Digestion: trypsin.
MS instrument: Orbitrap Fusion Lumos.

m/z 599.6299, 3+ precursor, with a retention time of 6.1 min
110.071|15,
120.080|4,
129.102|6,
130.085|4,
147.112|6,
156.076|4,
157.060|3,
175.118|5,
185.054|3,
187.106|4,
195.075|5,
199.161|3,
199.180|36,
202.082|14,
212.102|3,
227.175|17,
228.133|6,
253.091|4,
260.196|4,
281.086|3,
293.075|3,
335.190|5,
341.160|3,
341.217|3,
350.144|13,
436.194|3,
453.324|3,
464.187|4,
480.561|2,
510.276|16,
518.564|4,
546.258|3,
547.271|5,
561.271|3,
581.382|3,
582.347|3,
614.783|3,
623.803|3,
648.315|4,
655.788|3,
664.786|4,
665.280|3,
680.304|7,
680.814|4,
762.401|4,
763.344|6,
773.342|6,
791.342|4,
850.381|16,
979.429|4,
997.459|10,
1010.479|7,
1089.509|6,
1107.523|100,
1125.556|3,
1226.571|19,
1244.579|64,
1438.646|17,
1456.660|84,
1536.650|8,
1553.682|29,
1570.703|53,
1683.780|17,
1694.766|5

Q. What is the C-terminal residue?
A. That is lysine (K).

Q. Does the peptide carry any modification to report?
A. Yes. Modification(s): carbamidomethylation on C8.

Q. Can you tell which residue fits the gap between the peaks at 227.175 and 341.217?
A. The residue mass of asparagine (N) is 114.043, which matches the gap of 114.042.

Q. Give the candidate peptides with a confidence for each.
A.
  ILNPDHPC(cam)FRPDSTK, probability 0.99

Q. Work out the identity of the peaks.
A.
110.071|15 [imm. H],
120.080|4 [imm. F],
129.102|6 [y1-H2O],
130.085|4 [y1-NH3],
147.112|6 [y1],
156.076|4 [unassigned],
157.060|3 [unassigned],
175.118|5 [unassigned],
185.054|3 [unassigned],
187.106|4 [unassigned],
195.075|5 [unassigned],
199.161|3 [unassigned],
199.180|36 [a2],
202.082|14 [unassigned],
212.102|3 [int. NP],
227.175|17 [b2],
228.133|6 [int. LN],
253.091|4 [int. DH],
260.196|4 [unassigned],
281.086|3 [unassigned],
293.075|3 [unassigned],
335.190|5 [y3],
341.160|3 [unassigned],
341.217|3 [b3],
350.144|13 [int. PDH],
436.194|3 [unassigned],
453.324|3 [unassigned],
464.187|4 [int. NPDH],
480.561|2 [unassigned],
510.276|16 [unassigned],
518.564|4 [unassigned],
546.258|3 [unassigned],
547.271|5 [y5],
561.271|3 [unassigned],
581.382|3 [unassigned],
582.347|3 [unassigned],
614.783|3 [unassigned],
623.803|3 [unassigned],
648.315|4 [unassigned],
655.788|3 [unassigned],
664.786|4 [unassigned],
665.280|3 [unassigned],
680.304|7 [y11^2],
680.814|4 [unassigned],
762.401|4 [unassigned],
763.344|6 [unassigned],
773.342|6 [int. PC(cam)FRPD],
791.342|4 [unassigned],
850.381|16 [unassigned],
979.429|4 [unassigned],
997.459|10 [unassigned],
1010.479|7 [y8],
1089.509|6 [y9-H2O],
1107.523|100 [y9],
1125.556|3 [unassigned],
1226.571|19 [y10-H2O],
1244.579|64 [y10],
1438.646|17 [y12-H2O],
1456.660|84 [y12],
1536.650|8 [unassigned],
1553.682|29 [y13-NH3],
1570.703|53 [y13],
1683.780|17 [y14],
1694.766|5 [unassigned]

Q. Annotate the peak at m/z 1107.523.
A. m/z 1107.523 is labelled y9, which refers to the last 9 residues (PCFRPDSTK), charge 1+.

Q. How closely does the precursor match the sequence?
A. The mass error is +0.2 ppm, as the calculated m/z is 599.6298.

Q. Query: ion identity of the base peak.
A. m/z 1107.523, ion y9, the last 9 residues (PCFRPDSTK), charge 1+.